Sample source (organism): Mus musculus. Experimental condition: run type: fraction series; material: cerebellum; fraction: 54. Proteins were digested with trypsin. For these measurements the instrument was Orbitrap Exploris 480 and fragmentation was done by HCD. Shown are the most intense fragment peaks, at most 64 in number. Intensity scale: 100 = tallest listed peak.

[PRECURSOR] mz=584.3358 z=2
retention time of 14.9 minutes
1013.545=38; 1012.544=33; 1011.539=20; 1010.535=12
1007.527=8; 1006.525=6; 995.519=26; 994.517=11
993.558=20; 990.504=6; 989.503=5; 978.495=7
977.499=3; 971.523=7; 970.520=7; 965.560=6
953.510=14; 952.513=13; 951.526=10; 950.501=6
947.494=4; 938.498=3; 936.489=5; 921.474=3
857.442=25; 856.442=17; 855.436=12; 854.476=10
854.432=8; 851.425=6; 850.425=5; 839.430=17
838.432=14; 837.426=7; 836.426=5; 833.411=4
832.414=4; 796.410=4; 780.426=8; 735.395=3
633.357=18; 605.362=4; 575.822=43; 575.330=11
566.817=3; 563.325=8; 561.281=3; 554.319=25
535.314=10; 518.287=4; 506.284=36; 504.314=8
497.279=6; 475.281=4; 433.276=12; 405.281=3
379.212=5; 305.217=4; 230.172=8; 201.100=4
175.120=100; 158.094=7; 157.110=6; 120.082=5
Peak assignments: y1 (175.120), parent-17^2 (575.822), b6 (993.558), b3 (633.357), b1 (433.276), parent-18^2 (575.330), y4 (535.314), b4 (780.426), b2 (504.314), y1-17 (158.094), y1-18 (157.110), b6^2 (497.279), a6 (965.560), imm(F) (120.082), a3 (605.362), y4-17 (518.287), tag ion (305.217), a1 (405.281), y6 (735.395)
Potential peptides:
1. (tmtpro)-QAEFGRR (confidence 99%)
PTMs: a TMTpro tag on the N-terminus
Matched intensity: 36%
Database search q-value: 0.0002